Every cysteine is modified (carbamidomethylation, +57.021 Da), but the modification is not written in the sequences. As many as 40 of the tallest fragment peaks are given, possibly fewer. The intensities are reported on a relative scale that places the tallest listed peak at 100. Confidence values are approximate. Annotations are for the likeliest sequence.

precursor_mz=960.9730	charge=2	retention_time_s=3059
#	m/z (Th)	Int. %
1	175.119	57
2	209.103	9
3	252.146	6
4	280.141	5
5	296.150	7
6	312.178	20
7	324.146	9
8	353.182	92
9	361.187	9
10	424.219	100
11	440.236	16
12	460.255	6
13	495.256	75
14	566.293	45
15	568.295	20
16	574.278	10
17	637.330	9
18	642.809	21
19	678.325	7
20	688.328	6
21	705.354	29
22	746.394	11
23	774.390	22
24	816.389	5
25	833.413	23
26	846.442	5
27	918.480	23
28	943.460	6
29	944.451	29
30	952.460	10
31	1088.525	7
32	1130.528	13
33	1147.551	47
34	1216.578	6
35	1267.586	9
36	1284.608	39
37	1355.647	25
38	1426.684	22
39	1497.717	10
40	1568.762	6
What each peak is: y1 175.119, y2 312.178, y3 440.236, y4 568.295, y5 705.354, y6 833.413, y8 1147.551, y8^2 574.278, y9 1284.608, y9^2 642.809, y10 1355.647, y10^2 678.325, y11 1426.684, y12 1497.717, y13 1568.762, b3 353.182, b4 424.219, b5 495.256, b6 566.293, b7 637.330, b8 774.390, b10 1088.525, b11 1216.578, y5-NH3 688.328, y6-NH3 816.389, y7-NH3 944.451, y8-NH3 1130.528, y9-NH3 1267.586, a8 746.394, prec-NH3^2 952.460, int. AH 209.103, int. AAH 280.141, int. HW-CO 296.150, int. HW 324.146
Peptide candidates:
#1 [Gln->pyro-Glu]-QLQAAAAHWQQHQQHR: 0.99
Elemental formula: C83H121N31O23
Calculated mass: 1919.9252 Da
Precursor error: +3.3 ppm
Cleavages seen: 12 of 15
Source protein: YLP motif-containing protein 1 (YLPM1, P49750)
Species: Homo sapiens
Observed mass: 1919.931 Da

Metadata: Organism(s): Homo sapiens. Experimental condition: clinical group: histologically normal; time: fetal; material: brain; extract: basic reversed-phase peptide fractionation; method: basic reversed-phase fractionation, LTQ Orbitrap Elite; fraction: 11. Proteins were digested with trypsin. Fragmentation was carried out by HCD.